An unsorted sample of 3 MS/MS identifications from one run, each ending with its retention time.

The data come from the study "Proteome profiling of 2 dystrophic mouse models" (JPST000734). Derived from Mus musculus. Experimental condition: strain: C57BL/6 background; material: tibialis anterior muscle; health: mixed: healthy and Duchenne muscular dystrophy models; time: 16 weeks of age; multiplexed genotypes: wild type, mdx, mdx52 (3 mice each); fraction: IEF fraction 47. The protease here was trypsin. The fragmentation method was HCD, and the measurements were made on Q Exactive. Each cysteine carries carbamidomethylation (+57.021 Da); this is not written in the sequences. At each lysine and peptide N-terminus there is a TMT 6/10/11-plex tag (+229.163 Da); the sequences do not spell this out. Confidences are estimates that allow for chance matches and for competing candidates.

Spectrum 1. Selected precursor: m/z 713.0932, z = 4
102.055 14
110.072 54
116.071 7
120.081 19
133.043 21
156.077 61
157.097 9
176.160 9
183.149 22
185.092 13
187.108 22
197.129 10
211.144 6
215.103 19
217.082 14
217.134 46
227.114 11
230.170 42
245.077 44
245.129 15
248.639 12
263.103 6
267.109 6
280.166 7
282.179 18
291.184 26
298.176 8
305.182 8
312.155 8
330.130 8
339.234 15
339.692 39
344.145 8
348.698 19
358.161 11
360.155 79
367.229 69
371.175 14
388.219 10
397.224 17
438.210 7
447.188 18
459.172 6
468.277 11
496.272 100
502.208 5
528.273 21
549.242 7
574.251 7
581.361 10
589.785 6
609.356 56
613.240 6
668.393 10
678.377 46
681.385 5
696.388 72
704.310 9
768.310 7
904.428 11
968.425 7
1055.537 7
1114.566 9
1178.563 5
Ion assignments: 156.077: y1, 227.114: y2, 502.208: y4, 768.310: y6, 968.425: y8, 1178.563: y10, 589.785: y10++, 367.229: b1, 496.272: b2, 248.639: b2++, 609.356: b3, 305.182: b3++, 696.388: b4, 348.698: b4++, 397.224: b5++, 1055.537: b7, 528.273: b7++, 438.210: y4-CH4SO, 613.240: y5-H2O, 704.310: y6-CH4SO, 904.428: y8-CH4SO, 1114.566: y10-CH4SO, 678.377: b4-H2O, 339.692: b4-H2O++, 388.219: b5-H2O++, 339.234: a1, 468.277: a2, 581.361: a3, 668.393: a4, 157.097: SP-CO internal, 183.149: PI-CO internal, 185.092: SP internal, 187.108: DV-CO internal, 211.144: PI internal, 215.103: DV internal, 217.082: DE-CO internal, 217.134: PF-CO internal, 245.077: DE internal, 245.129: PF internal, 263.103: FD internal, 267.109: HE internal, 280.166: ISP-H2O internal, 298.176: ISP internal, 330.130: DVD internal, 344.145: VDE internal, 358.161: DEI internal, 360.155: PFD internal, 371.175: ICP internal, 447.188: SPFD internal, 459.172: DVDE internal, 574.251: PFDVD internal, 102.055: Imm-E, 110.072: Imm-H, 120.081: Imm-F, 133.043: Imm-C(cam), 230.170: intact tag
Sequences that fit:
1) HEISPFDVDEICPISLHEM[Oxidation]QAH - almost certain
tR = 49.7 min

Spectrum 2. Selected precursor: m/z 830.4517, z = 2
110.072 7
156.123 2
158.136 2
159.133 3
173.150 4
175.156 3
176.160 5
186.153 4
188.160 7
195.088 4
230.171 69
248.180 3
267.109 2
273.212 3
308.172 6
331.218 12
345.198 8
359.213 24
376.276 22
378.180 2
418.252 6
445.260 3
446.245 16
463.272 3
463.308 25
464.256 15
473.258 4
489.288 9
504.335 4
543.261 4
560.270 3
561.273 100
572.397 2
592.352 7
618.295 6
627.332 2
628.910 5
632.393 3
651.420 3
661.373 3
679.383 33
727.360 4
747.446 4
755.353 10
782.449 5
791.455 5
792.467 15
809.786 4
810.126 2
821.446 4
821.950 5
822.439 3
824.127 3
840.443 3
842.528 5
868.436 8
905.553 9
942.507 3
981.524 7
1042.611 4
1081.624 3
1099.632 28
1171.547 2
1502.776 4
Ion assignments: 376.276: y1, 463.308: y2, 592.352: y3, 679.383: y4, 792.467: y5, 905.553: y6, 1042.611: y7, 1099.632: y8, 359.213: b1, 446.245: b2, 561.273: b3, 618.295: b4, 755.353: b5, 378.180: b5++, 868.436: b6, 981.524: b7, 661.373: y4-H2O, 1081.624: y8-H2O, 543.261: b3-H2O, 331.218: a1, 418.252: a2, 727.360: a5, 840.443: a6, 821.446: p-H2O++, 195.088: GH internal, 308.172: GHL internal, 110.072: Imm-H, 230.171: intact tag, 821.950: p-H2O++ M+1
Sequences that fit:
1) ESN[Deamidated]GHLISESK - almost certain
tR = 28.5 min

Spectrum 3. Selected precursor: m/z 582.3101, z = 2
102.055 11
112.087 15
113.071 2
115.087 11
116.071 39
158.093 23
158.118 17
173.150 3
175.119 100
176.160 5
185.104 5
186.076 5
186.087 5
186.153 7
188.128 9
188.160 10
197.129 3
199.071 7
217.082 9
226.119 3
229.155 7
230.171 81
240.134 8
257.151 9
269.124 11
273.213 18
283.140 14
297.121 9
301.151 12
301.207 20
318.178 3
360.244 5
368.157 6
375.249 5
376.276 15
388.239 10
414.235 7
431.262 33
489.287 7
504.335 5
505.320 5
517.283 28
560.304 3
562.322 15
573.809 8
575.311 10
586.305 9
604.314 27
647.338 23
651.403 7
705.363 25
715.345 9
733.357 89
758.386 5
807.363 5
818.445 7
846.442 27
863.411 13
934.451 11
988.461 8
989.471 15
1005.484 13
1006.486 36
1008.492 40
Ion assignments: 175.119: y1, 318.178: y2, 431.262: y3, 560.304: y4, 647.338: y5, 863.411: y7, 301.207: b1, 388.239: b2, 517.283: b3, 604.314: b4, 733.357: b5, 846.442: b6, 158.093: y1-NH3, 301.151: y2-NH3, 414.235: y3-NH3, 586.305: b4-H2O, 715.345: b5-H2O, 273.213: a1, 360.244: a2, 489.287: a3, 705.363: a5, 818.445: a6, 199.071: SE-H2O internal, 217.082: SE internal, 229.155: LE[Methyl]-CO internal, 257.151: LE[Methyl] internal, 102.055: Imm-E, 112.087: Imm-R-NH3, 230.171: intact tag
Sequences that fit:
1) ASESELE[Methyl]R - highly likely
tR = 24.6 min